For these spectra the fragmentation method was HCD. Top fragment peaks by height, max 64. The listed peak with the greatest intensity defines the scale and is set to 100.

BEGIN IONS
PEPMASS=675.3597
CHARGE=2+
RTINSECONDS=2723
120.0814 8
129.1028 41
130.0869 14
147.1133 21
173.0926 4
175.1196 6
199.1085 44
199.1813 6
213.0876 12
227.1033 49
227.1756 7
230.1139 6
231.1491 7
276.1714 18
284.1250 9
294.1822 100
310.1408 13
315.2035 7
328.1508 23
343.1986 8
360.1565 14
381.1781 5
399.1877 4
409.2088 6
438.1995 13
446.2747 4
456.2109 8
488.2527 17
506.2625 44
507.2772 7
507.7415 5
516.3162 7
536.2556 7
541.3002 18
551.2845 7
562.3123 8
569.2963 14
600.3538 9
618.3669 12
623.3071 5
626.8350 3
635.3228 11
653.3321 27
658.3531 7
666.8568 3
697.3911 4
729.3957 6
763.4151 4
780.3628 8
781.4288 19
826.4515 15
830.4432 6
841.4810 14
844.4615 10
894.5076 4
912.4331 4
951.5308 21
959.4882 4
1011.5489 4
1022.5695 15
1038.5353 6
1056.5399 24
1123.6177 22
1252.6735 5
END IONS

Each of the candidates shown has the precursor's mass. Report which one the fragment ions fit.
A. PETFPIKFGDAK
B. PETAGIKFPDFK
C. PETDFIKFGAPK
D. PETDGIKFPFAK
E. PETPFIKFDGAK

B = PETAGIKFPDFK. Matched fragment ions of the b and y series: 8 for A, 20 for B, 9 for C, 8 for D and 8 for E.

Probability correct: 0.99
Fragment ions: 294.1822 y2, 227.1033 b2, 199.1085 a2, 506.2625 y4, 129.1028 y1-H2O, 653.3321 y5, 1056.5399 b10, 328.1508 b3, 1123.6177 y10, 147.1133 y1, 951.5308 y8, 781.4288 y6, 541.3002 a6, 276.1714 y2-H2O, 488.2527 y4-H2O, 826.4515 b8-H2O, 1022.5695 y9, 130.0869 y1-NH3, 569.2963 b6, 360.1565 int(FPD), 438.1995 b5-H2O, 310.1408 b3-H2O, 213.0876 int(PD), 635.3228 y5-H2O, 844.4615 b8, 343.1986 int(TAGI), 456.2109 b5, 562.3123 y10(2+), 120.0814 F immonium, 551.2845 b6-H2O, 409.2088 y3, 1038.5353 b10-H2O, 230.1139 int(TAG), 381.1781 b4-H2O, 446.2747 int(GIKF), 763.4151 y6-H2O, 697.3911 b7, 399.1877 b4, 173.0926 int(TA), 894.5076 y7, 626.8350 y11(2+)